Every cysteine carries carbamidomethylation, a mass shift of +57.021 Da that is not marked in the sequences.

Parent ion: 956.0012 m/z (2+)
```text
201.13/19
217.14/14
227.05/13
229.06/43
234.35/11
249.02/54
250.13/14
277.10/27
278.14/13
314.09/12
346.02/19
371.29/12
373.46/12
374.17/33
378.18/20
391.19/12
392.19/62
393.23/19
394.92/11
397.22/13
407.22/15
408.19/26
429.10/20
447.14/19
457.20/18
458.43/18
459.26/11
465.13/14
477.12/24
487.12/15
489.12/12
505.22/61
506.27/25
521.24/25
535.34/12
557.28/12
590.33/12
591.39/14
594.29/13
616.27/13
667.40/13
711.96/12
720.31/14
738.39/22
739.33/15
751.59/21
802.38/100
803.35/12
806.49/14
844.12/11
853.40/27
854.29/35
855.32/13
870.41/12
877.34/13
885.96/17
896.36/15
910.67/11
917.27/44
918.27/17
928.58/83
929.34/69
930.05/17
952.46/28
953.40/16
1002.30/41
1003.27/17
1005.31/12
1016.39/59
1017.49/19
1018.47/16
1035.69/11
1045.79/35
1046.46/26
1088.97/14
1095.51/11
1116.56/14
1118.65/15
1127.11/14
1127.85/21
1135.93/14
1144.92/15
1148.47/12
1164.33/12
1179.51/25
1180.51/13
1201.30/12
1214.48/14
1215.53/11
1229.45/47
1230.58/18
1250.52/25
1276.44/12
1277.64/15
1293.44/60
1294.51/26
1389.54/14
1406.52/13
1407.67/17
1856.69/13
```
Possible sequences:
  EVYLINYVDPAIIGGM(+15.99)K (prob. 99%)
Formula: C88H139N19O26S; Precursor error: +1.0 ppm; Matched intensity: 38%; Backbone bonds with an ion: 11 of 16; Taxon: Filifactor alocis; Residues the ladder does not order: E1-V2, P10-A11, G14-K17
Annotated peaks: a2 at 201.13, b2 at 229.06, y2-17 at 277.10, b3-18 at 374.17, y4-17 at 391.19, b3 at 392.19, b3 M+1 at 393.23, y4 at 408.19, a4 at 477.12, b4-18 at 487.12, b4 at 505.22, b4 M+1 at 506.27, y5 at 521.24, a5 or y11^2+ at 590.33, y6-18 at 616.27, y8 at 802.38, y8 M+1 at 803.35, b7-18 at 877.34, y9 at 917.27, y9 M+1 at 918.27, y10 at 1016.39, y10 M+1 at 1017.49, y11 at 1179.51, y11 M+1 at 1180.51, b11 at 1277.64, y12 at 1293.44, y12 M+1 at 1294.51, y13 at 1406.52

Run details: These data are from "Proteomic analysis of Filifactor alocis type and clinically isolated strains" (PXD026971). Source species: Filifactor alocis. The study compares the whole proteomes of a Filifactor alocis reference strain and nine clinical oral isolates by label-free quantification, in triplicate cultures per strain. Strains carrying the RTX toxin gene ftxA are compared with strains lacking it. The sample: material: cells; medium: fastidious anaerobe agar; time: 3 days; extract: tryptic digest (PreOmics iST). Enzymatic digestion was performed using trypsin. Fragmentation by HCD; spectra measured on Orbitrap Fusion. The fragment scans are low resolution (about ±0.5 m/z).